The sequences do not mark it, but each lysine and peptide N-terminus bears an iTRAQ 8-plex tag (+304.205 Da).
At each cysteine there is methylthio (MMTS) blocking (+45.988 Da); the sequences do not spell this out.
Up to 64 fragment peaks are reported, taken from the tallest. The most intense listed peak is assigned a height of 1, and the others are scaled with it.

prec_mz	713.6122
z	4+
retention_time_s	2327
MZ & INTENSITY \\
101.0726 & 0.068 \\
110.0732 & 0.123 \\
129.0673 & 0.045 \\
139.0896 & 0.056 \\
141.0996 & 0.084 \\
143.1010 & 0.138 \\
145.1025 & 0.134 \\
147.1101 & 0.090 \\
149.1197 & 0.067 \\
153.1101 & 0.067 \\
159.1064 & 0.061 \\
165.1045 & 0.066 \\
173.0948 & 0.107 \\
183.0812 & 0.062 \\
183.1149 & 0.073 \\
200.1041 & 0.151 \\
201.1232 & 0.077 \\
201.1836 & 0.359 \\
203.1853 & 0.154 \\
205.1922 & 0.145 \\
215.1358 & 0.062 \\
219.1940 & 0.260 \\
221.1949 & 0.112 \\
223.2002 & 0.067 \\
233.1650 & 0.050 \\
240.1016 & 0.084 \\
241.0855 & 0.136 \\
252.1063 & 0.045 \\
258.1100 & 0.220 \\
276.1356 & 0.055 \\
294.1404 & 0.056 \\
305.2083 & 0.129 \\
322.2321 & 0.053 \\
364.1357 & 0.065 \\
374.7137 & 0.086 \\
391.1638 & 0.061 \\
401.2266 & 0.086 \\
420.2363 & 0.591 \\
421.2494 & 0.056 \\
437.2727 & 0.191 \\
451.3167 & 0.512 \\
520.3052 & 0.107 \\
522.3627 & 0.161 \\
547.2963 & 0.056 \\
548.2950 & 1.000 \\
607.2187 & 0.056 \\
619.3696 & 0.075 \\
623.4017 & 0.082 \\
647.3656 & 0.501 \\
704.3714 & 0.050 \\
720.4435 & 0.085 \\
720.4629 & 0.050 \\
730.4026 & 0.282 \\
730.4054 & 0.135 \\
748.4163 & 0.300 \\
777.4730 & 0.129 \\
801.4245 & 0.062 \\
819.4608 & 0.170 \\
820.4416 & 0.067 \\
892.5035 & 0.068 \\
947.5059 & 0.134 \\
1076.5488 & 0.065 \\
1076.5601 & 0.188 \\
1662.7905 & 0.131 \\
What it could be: {"DQVTAQEIFQDNHEDGPTAK": "99%"}
Elemental formula: C108[13C]14H191N33[15N]2O43
Calculated monoisotopic mass: 2850.4245 Da
Explained intensity: 56%
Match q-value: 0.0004
Protein match: X-ray repair cross-complementing protein 5 (XRCC5, P13010)
Protein positions: 546-565
Taxon: Homo sapiens
Observed mass: 2850.420 Da
Residues the ladder does not order: F9-E14
Peak labels: b2 (548.2950), b1 (420.2363), y1 (451.3167), b3 (647.3656), b4 (748.4163), b4-18 (730.4026), int(QE) (258.1100), b5 (819.4608), y2 (522.3627), int(AQ) (200.1041), b6 (947.5059), y12 (1662.7905), y5 (777.4730), immonium H (110.0732), a2 (520.3052), y3 (623.4017), int(VT) (201.1232), a3 (619.3696), y6 (892.5035), b7 (1076.5488), int(FQ) (276.1356), y4 (720.4629), int(NH) (252.1063)

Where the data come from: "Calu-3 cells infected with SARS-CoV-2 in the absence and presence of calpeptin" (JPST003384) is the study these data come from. In terms of species, the sample is from Homo sapiens. Conditions of this sample: strain: Calu-3; material: cells. Protein cleavage by trypsin. Instrument: TripleTOF 5600.